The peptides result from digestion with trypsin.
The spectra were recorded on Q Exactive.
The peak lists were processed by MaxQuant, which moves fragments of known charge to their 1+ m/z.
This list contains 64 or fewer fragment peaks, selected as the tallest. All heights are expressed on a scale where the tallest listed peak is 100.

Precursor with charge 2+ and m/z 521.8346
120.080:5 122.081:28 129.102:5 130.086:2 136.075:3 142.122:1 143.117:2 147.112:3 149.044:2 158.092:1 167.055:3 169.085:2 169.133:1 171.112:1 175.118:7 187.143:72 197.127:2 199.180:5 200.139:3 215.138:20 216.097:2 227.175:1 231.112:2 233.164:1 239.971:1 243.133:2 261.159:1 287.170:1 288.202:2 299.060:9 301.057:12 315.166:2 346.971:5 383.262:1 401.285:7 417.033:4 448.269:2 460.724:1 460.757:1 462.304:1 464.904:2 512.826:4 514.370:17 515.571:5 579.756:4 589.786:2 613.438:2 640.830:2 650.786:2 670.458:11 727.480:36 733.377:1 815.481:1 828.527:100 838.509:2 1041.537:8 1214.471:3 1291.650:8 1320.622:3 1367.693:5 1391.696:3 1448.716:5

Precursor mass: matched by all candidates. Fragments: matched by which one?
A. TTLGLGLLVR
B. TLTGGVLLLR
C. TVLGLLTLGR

Option B, TLTGGVLLLR. The counts of b and y ions that match are 3 for A, 9 for B and 1 for C.

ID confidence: 0.99
Peak identities:
mz,ion
158.092,y1-NH3
175.118,y1
187.143,a2
197.127,b2-H2O
199.180,LL-CO internal
215.138,b2
216.097,TGG internal
227.175,LL internal
288.202,y2
315.166,TGGV internal
383.262,GVLL internal
401.285,y3
462.304,y9-H2O++
512.826,p-H2O++
514.370,y4
613.438,y5
670.458,y6
727.480,y7
828.527,y8